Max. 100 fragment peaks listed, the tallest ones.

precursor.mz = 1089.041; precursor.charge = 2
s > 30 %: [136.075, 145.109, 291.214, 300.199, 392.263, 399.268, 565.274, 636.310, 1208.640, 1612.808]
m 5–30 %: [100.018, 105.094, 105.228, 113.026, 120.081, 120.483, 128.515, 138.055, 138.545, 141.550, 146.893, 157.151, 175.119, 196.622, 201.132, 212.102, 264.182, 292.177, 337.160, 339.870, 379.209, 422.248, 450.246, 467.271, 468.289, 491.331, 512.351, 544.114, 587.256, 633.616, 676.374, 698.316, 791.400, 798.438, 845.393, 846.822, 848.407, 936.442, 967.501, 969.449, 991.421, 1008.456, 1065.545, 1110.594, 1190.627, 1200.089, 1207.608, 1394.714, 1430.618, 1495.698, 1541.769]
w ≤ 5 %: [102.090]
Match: none found

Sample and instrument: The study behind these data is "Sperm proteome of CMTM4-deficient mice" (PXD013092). Species sampled: Mus musculus. Sample conditions: material: sperm; itraq mix: Cmtm4 knockout and wild type. Proteins were subjected to digestion with trypsin. Analysis was carried out on Q Exactive.